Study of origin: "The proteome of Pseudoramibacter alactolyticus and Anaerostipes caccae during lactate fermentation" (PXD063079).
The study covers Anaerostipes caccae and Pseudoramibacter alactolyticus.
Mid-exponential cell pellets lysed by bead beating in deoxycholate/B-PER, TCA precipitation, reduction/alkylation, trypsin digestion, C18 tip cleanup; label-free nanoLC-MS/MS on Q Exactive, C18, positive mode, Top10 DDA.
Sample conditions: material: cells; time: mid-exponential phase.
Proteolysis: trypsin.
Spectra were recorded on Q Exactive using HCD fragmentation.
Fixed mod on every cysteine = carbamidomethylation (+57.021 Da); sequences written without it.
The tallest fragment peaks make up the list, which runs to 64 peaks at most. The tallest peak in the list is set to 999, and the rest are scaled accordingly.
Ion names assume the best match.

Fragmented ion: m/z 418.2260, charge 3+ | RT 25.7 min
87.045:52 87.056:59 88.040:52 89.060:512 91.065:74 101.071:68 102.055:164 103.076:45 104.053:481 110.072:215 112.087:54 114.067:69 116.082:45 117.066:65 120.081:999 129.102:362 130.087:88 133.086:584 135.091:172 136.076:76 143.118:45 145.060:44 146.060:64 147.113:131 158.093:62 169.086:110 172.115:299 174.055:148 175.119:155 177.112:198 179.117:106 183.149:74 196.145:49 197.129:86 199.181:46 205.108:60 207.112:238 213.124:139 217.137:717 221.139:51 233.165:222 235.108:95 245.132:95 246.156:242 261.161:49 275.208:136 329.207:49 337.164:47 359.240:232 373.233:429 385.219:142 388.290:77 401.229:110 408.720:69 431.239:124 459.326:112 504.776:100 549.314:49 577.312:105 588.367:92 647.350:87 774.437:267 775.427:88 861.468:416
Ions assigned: y1 = 147.113, y2 = 275.208, y3 = 388.290, y4 = 459.326, y5 = 588.367, y7 = 774.437, y8 = 861.468, y8++ = 431.239, y9++ = 504.776, b2 = 245.132, y1-H2O = 129.102, y1-NH3 = 130.087, a2 = 217.137, Imm-E = 102.055, Imm-M = 104.053, Imm-F = 120.081
Proposed sequence: MLFSGEEALKK (confidence 99%)
Mods: none
Monoisotopic mass: 1251.6533 Da
Matched intensity: 42%
Bonds covered: 8 of 10
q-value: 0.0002
Protein's organism: Anaerostipes caccae
Measured neutral mass: 1251.656 Da